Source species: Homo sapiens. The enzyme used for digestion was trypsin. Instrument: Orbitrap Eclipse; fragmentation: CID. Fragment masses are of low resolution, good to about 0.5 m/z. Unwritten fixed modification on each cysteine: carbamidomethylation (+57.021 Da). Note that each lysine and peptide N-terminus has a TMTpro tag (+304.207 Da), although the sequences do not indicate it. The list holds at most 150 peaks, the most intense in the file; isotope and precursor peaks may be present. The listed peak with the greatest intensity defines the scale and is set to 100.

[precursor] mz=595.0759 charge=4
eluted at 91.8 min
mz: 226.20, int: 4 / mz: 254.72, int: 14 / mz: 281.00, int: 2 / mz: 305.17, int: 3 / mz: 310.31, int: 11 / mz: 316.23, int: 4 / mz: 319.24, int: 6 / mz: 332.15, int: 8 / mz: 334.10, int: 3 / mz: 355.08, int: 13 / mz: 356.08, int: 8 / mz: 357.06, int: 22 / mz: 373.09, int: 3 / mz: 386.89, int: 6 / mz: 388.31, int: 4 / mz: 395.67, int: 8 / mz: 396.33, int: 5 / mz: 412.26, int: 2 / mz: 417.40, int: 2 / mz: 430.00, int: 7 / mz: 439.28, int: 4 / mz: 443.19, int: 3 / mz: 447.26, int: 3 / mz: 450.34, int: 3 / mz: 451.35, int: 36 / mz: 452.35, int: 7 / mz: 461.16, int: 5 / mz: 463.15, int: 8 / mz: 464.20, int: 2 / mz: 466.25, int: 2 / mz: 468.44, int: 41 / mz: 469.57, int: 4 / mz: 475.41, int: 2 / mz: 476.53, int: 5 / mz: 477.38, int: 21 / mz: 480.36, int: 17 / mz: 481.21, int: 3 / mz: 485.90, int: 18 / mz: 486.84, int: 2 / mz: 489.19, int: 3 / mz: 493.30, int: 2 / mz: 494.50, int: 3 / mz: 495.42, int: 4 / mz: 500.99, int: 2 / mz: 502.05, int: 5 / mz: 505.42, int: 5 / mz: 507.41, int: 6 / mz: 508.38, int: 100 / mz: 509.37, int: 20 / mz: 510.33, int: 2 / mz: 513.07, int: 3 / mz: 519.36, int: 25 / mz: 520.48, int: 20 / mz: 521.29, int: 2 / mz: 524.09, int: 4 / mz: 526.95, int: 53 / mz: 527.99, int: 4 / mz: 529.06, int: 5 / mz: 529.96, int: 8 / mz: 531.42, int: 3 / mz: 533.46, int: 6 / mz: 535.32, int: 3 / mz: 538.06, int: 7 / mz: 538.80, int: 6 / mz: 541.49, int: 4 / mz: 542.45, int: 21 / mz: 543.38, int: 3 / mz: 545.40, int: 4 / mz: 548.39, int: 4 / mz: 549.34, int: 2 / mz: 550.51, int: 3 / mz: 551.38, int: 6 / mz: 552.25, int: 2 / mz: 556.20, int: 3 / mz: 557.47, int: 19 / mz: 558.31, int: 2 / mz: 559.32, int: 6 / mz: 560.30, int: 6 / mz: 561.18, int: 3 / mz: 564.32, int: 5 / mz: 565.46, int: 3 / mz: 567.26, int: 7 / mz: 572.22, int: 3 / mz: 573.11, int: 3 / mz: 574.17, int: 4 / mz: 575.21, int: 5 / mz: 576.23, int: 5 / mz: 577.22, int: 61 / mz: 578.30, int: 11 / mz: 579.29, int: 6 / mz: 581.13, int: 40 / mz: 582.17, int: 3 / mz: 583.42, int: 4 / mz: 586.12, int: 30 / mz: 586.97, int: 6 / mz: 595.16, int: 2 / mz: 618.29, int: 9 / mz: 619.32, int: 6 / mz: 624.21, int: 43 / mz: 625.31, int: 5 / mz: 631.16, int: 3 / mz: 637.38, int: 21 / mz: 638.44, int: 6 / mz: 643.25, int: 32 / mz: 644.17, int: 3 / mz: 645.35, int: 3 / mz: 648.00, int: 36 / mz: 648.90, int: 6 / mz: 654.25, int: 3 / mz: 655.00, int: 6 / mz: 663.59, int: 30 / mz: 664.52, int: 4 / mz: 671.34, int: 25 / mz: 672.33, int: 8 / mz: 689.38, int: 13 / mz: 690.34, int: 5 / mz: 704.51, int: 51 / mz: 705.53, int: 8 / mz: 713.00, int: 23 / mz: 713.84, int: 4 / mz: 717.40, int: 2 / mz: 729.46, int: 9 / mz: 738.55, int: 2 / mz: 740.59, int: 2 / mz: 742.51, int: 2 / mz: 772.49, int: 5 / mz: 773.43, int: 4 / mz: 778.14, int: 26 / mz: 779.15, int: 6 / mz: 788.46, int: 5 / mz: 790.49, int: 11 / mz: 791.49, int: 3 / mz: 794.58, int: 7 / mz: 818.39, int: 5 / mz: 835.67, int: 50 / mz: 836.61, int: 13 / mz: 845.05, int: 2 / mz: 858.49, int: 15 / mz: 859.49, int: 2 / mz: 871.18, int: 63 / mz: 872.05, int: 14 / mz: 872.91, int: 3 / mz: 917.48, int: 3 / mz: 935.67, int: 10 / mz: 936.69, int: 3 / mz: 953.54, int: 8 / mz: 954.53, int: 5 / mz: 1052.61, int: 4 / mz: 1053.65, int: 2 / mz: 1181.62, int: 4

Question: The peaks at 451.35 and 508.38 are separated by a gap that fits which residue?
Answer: Observed 57.03, residue mass 57.02, matched to glycine (G).

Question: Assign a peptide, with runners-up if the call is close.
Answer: VGEVTYVELLM[Oxidation]DAEGK, very high

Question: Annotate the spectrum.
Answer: y2²⁺ 254.72; y4²⁺ 355.08; y1 451.35; y1 13C 452.35; y6²⁺ 485.90; y2 508.38; y2 13C 509.37; b7²⁺ 526.95; y7²⁺ 542.45; y3 637.38; y3 13C 638.44; b9²⁺ 648.00; y9²⁺ 663.59; b4-H2O 671.34; b4-H2O 13C 672.33; b4 689.38; b10²⁺ 704.51; y10²⁺ 713.00; b11²⁺ 778.14; b5 790.49; b5 13C 791.49; b12²⁺ 835.67; b13²⁺ 871.18; b14²⁺ or b6-H2O 935.67; b7 1052.61; b7 13C 1053.65; b8 1181.62